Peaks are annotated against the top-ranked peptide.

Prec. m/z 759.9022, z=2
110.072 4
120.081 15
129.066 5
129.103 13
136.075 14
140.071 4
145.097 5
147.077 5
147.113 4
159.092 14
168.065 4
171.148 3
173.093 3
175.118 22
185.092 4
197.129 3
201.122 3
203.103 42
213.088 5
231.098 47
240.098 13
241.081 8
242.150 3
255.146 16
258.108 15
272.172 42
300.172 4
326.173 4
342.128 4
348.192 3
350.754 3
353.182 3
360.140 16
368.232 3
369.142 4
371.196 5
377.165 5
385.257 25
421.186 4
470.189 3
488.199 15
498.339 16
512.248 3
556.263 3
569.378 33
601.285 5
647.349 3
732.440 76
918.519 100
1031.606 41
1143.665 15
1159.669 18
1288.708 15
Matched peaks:
175.118 y1+
272.172 y2+
385.257 y3+
498.339 y4+
569.378 y5+
732.440 y6+
918.519 y7+
1031.606 y8+
1159.669 y9+
1288.708 y10+
231.098 b2+
360.140 b3+
488.199 b4+
601.285 b5+
255.146 y2-NH3+
368.232 y3-NH3+
213.088 b2-H2O+
342.128 b3-H2O+
470.189 b4-H2O+
203.103 a2+
240.098 internal EQ-H2O
242.150 internal QL
258.108 internal EQ
300.172 internal LW
348.192 internal YAL
353.182 internal EQL-H2O
371.196 internal EQL
421.186 internal WYA
136.075 Y immonium
159.092 W immonium
Candidates, best first:
1. TEEQLWYALLPR (99%)
Protein's organism: Dreissena polymorpha
Order not shown by the fragments: T1-E2

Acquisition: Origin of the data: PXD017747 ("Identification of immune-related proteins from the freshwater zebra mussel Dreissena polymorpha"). The analysed material came from Dreissena polymorpha. The digest was prepared with trypsin. MS/MS acquired on Q Exactive HF.